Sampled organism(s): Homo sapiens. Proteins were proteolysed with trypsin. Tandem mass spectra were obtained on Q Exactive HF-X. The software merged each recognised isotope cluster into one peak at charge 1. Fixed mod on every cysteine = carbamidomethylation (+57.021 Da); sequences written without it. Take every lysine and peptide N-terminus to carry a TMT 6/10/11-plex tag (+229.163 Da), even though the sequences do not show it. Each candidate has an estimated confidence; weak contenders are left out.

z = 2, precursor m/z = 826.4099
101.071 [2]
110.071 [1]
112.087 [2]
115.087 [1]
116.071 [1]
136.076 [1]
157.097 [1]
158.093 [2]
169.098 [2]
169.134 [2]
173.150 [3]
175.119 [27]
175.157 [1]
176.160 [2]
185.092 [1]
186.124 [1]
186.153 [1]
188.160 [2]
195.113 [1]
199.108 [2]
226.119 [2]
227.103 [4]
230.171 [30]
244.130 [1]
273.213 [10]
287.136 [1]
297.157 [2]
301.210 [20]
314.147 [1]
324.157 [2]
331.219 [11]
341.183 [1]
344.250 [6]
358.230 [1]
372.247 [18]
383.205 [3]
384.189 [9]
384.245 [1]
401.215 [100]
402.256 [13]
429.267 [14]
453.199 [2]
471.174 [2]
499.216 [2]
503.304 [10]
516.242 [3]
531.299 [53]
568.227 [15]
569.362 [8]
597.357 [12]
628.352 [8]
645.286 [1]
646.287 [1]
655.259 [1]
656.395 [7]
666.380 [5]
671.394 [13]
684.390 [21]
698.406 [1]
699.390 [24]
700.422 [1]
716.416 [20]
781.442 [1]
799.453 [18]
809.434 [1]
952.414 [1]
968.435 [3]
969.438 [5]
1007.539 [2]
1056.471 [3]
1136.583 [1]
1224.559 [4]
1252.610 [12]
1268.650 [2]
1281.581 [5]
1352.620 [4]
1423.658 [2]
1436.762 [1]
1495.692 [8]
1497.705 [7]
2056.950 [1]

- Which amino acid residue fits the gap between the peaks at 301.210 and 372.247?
  The gap equals 71.037 and corresponds to alanine (A), which has a residue mass of 71.037.

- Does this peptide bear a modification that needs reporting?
  Nope.

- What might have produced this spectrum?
  AAGPASPPEEDPER
Est. probability: 99%
Alternatives: none in contention

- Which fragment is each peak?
  112.087: imm. R-NH3; 157.097: SP-CO internal; 158.093: y1-NH3; 169.098: PA internal; 175.119: y1; 185.092: SP internal; 195.113: PP internal; 199.108: PE-CO internal; 226.119: AGP internal; 227.103: PE internal; 230.171: whole tag; 273.213: a1; 287.136: y2-NH3; 297.157: AGPA internal; 301.210: b1; 324.157: PPE internal; 344.250: a2; 372.247: b2; 383.205: y3-H2O; 384.189: y3-NH3; 401.215: y3; 429.267: b3; 453.199: PPEE internal; 471.174: PEED internal; 499.216: y4-NH3; 516.242: y4; 568.227: PPEED internal; 569.362: a5; 597.357: b5; 645.286: y5; 656.395: a6; 666.380: b6-H2O; 684.390: b6; 781.442: b7; 968.435: y8; 1007.539: b9; 1136.583: b10

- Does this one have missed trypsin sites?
  No, none.

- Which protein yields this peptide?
  Zinc finger protein 512B (ZNF512B, Q96KM6), residues 404 to 417.